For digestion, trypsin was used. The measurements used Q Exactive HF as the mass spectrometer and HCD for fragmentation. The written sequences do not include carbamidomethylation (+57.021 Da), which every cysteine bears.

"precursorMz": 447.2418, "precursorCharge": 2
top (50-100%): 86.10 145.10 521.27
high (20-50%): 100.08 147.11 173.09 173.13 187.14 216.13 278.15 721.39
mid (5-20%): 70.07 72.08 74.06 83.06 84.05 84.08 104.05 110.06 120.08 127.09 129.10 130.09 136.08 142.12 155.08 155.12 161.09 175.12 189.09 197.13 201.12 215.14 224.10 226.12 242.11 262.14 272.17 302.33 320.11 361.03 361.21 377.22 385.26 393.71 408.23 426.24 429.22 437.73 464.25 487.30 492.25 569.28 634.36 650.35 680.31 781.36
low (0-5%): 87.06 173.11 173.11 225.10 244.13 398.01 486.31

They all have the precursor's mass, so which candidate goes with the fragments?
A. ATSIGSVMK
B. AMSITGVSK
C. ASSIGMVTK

The answer is ATSIGSVMK, option A. Ion types: b and y; matched: 8 for A, 1 for B and 1 for C.

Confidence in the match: 0.99
Fragment matches:
ion	m/z
y1	147.11
y2	278.15
y3	377.22
y4	464.25
y5	521.27
y6	634.36
y7	721.39
b2	173.09
y1-H2O	129.10
y1-NH3	130.09
b2-H2O	155.08
b3-H2O	242.11
a2	145.10
internal TS-CO	161.09
internal SI-CO	173.13
internal TS	189.09
internal SI	201.12
internal GSV-H2O	226.12
internal GSV	244.13
Imm-V	72.08
Imm-T	74.06
Imm-K-NH3	84.08
Imm-L/I	86.10
Imm-M	104.05
Another precursor seems to contribute: ITGMMVDK [z=2] - b2 215.14, y2 262.14, y3 361.21, y4 492.25, y6 680.31, y7 781.36